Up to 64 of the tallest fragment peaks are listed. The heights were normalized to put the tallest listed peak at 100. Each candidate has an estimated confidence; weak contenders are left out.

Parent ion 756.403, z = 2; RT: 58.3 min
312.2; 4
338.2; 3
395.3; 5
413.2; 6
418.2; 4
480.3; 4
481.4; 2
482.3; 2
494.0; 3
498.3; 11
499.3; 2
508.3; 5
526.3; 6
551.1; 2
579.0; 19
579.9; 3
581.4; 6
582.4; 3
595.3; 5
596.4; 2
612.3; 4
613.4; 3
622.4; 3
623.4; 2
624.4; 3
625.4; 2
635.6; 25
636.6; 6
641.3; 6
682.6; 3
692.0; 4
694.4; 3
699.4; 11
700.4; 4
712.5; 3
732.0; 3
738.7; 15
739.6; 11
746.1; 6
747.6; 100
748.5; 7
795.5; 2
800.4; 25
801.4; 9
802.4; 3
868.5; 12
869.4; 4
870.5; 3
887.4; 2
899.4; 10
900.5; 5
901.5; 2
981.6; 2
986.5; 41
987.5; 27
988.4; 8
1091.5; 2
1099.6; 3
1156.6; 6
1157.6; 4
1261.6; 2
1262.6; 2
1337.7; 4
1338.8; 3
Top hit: ELLGISVTSNWHR
ID confidence: 0.99
Modified residues: none
Formula: C67H106N20O20
Monoisotopic mass: 1510.7892 Da
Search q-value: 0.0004
Observed mass: 1510.791 Da
Ions assigned: 312.2 is y2, 338.2 is b3-H2O, 395.3 is b4-H2O, 413.2 is b4, 480.3 is y3-H2O, 498.3 is y3, 499.3 is y3 iso1, 508.3 is b5-H2O, 526.3 is b5, 579.0 is y10++, 612.3 is y4, 613.4 is b6, 635.6 is y11++, 692.0 is y12++, 694.4 is b7-H2O, 699.4 is y5, 700.4 is y5 iso1, 712.5 is b7, 747.6 is precursor-H2O++, 795.5 is b8-H2O, 800.4 is y6, 801.4 is y6 iso1, 899.4 is y7, 900.5 is b9, 901.5 is b9 iso1, 986.5 is y8, 987.5 is y8 iso1, 1099.6 is y9, 1156.6 is y10, 1157.6 is y10 iso1, 1337.7 is b12, 1338.8 is b12 iso1

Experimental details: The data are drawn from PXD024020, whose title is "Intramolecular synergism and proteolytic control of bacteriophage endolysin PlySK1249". The study covers Streptococcus agalactiae FSL S3-026 and Streptococcus dysgalactiae subsp. equisimilis SK1249. The protease here was trypsin. Fragment masses are of low resolution, good to about 0.5 m/z.